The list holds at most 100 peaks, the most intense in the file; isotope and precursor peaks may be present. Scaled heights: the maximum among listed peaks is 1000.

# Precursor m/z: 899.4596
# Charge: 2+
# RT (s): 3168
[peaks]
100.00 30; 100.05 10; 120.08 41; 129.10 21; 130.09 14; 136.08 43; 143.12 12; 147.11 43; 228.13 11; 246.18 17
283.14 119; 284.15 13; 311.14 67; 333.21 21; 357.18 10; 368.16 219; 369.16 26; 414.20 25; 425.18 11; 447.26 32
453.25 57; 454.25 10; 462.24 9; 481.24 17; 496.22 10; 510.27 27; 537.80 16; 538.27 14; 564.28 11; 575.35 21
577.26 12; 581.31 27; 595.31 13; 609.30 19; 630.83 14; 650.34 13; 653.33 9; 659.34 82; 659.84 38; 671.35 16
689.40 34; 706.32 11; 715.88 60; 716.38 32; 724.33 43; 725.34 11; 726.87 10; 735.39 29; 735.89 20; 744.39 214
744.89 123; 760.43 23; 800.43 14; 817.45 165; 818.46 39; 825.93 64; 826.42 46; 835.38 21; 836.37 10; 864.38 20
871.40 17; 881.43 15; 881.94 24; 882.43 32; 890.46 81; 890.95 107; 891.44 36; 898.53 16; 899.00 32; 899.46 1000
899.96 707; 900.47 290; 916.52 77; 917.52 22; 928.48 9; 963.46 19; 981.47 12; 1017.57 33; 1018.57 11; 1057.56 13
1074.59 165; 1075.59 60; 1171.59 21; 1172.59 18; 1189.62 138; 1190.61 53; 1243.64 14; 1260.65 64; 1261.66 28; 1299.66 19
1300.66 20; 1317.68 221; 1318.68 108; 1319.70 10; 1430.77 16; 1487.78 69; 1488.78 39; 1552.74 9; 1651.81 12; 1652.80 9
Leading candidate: FYGLGADGTVGANKNSVK
Posterior probability: 0.99
Calculated monoisotopic mass: 1796.9057 Da | Intensity explained: 87% | Backbone bonds with an ion: 17 of 17 | Measured neutral mass: 1796.905 Da | Order not shown by the fragments: none
Interpreted peaks:
F immonium: 120.08
y1-18: 129.10
y1-17: 130.09
Y immonium: 136.08
y1: 147.11
GLG internal: 228.13
y2: 246.18
a2: 283.14
a2 isotope: 284.15
b2: 311.14
y3: 333.21
LGAD internal: 357.18
b3: 368.16
b3 isotope: 369.16
y4: 447.26
a4: 453.25
a4 isotope: 454.25
b4: 481.24
a5: 510.27
y11(2+): 537.80
b5: 538.27
y5: 575.35
a6: 581.31
y12(2+): 595.31
b6: 609.30
y13(2+): 630.83
y14-18(2+): 650.34
y14(2+): 659.34
y14(2+) isotope: 659.84
y6: 689.40
b7-18: 706.32
y15(2+): 715.88
y15(2+) isotope: 716.38
b7: 724.33
b7 isotope: 725.34
y16-18(2+): 735.39
y16-17(2+): 735.89
y16(2+): 744.39
y16(2+) isotope: 744.89
y7: 760.43
y8-17: 800.43
y8: 817.45
y8 isotope: 818.46
y17(2+): 825.93
y17(2+) isotope: 826.42
b9-18: 864.38
parent-18(2+): 890.46
parent-17(2+): 890.95
parent(2+): 899.46
parent(2+) isotope: 899.96
y9: 916.52
y9 isotope: 917.52
b10-18: 963.46
b10: 981.47
y10: 1017.57
y10 isotope: 1018.57
y11-17: 1057.56
y11: 1074.59
y11 isotope: 1075.59
y12: 1189.62
y12 isotope: 1190.61
y13: 1260.65
y13 isotope: 1261.66
y14-18: 1299.66
y14-17: 1300.66
y14: 1317.68
y14 isotope: 1318.68
y15: 1430.77
y16: 1487.78
y16 isotope: 1488.78
b16: 1552.74
b17: 1651.81
b17 isotope: 1652.80

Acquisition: The proteins had been digested by trypsin. The fragmentation method was HCD, and the measurements were made on Orbitrap Exploris 480.